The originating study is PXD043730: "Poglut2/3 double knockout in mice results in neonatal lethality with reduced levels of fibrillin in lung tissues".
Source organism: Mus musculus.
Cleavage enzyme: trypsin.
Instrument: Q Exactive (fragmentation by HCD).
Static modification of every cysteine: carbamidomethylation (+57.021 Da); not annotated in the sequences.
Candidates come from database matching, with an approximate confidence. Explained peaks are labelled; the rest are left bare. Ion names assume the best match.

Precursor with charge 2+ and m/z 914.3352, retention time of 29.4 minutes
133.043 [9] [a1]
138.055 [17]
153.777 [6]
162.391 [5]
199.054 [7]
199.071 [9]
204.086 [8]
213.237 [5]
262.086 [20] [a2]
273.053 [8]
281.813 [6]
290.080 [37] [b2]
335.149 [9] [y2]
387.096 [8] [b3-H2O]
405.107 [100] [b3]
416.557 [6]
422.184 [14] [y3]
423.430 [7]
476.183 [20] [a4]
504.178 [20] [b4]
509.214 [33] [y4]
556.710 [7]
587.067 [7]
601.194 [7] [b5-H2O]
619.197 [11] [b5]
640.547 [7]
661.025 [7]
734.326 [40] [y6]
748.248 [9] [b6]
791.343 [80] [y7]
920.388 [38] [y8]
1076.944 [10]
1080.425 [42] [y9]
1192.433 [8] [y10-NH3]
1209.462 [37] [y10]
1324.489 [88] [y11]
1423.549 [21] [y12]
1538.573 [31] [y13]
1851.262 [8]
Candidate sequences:
1) CEDVDECEGPQSSCR [very high]
PTMs: only the fixed ones
Precursor error: +2.9 ppm
Explained intensity: 84%
Backbone bonds with an ion: 11 of 14
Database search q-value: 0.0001
Organism: Mus musculus
Residues the ladder does not order: C1-E2, P10-Q11, C14-R15